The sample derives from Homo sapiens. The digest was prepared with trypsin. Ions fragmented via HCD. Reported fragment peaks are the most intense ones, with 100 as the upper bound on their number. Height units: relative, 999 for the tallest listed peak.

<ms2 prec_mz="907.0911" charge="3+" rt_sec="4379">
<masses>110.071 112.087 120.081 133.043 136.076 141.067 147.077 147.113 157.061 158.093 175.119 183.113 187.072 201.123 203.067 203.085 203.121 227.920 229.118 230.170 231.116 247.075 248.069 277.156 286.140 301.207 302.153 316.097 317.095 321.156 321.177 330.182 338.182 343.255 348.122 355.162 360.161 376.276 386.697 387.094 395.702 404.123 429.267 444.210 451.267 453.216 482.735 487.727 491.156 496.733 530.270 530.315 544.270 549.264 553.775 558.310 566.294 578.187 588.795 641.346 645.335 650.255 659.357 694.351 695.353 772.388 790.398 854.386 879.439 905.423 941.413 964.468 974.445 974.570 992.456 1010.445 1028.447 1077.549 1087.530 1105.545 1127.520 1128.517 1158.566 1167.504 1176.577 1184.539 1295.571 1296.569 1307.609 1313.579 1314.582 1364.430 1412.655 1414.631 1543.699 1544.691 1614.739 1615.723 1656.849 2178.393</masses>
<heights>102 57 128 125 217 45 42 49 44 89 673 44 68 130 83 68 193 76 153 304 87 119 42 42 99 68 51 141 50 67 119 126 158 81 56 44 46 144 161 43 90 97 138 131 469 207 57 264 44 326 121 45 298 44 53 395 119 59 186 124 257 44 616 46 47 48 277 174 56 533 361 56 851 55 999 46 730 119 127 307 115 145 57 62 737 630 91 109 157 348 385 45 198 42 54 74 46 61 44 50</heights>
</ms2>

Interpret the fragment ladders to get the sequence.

Precursor neutral mass is 2718.251 Da (m/z 907.0911, charge state 3+).

y ladder from the C-terminus, baseline water + proton = 19.018:
y1 175.119: +156.101 = R
y2 338.182: +163.063 = Y
y3 451.267: +113.085 = L/I
y4 566.294: +115.027 = D
y5 694.351: +128.057 = Q
y6 854.386: +160.035 = C(+57.02)
y7 941.413: +87.027 = S
y8 1028.447: +87.034 = S
y9 1127.520: +99.073 = V
y10 1184.539: +57.019 = G
y11 1313.579: +129.040 = E
y12 1412.655: +99.076 = V
y13 1543.699: +131.044 = M
y14 1614.739: +71.040 = A
Last y ion to MH+: 1104.52 = a gap of unknown composition

With a proton (1.007) as the starting point, the b ladder from the N-terminus reads:
b1 301.207: +300.200 = A with the terminal +229.16
b2 429.267: +128.060 = Q
b3 558.310: +129.043 = E
b4 659.357: +101.047 = T
b5 790.398: +131.041 = M
b6 905.423: +115.025 = D
b7 992.456: +87.033 = S
b8 1105.545: +113.089 = L/I
b9 1176.577: +71.032 = A
b10 1307.609: +131.032 = M

The matched sequence, [TMT6plex]-AQETMDSLAMVEGVSSC[Carbamidomethyl]QDLYR, has a theoretical mass of 2718.250 Da. Note that the steps do not separate L from I.

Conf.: 0.99
Annotation: 112.087 = Imm-R-NH3, 133.043 = Imm-C(cam), 136.076 = Imm-Y, 158.093 = y(1)-NH3, 175.119 = y(1), 183.113 = internal SL-H2O, 187.072 = internal EG, 201.123 = internal SL, 203.067 = internal DS, 203.085 = internal AM, 203.121 = internal MV-CO, 229.118 = internal VE, 230.170 = intact tag, 231.116 = internal MV, 247.075 = internal MD, 248.069 = internal SC[Carbamidomethyl], 277.156 = internal LY, 286.140 = internal VEG, 301.207 = b(1), 302.153 = internal AMV, 321.156 = y(2)-NH3, 338.182 = y(2), 348.122 = internal TMD, 360.161 = internal MVE, 404.123 = internal C[Carbamidomethyl]QD, 429.267 = b(2), 451.267 = y(3), 491.156 = internal SC[Carbamidomethyl]QD, 530.315 = a(3), 549.264 = y(4)-NH3, 558.310 = b(3), 566.294 = y(4), 641.346 = b(4)-H2O, 659.357 = b(4), 694.351 = y(5), 772.388 = b(5)-H2O, 790.398 = b(5), 854.386 = y(6), 905.423 = b(6), 941.413 = y(7), 964.468 = a(7), 974.445 = b(7)-H2O, 992.456 = b(7), 1010.445 = y(8)-H2O, 1028.447 = y(8), 1077.549 = a(8), 1087.530 = b(8)-H2O, 1105.545 = b(8), 1127.520 = y(9), 1128.517 = y(9) isotope, 1158.566 = b(9)-H2O, 1167.504 = y(10)-NH3, 1176.577 = b(9), 1184.539 = y(10), 1295.571 = y(11)-H2O, 1296.569 = y(11)-H2O isotope, 1307.609 = b(10), 1313.579 = y(11), 1314.582 = y(11) isotope, 1412.655 = y(12), 1543.699 = y(13), 1544.691 = y(13) isotope, 1614.739 = y(14)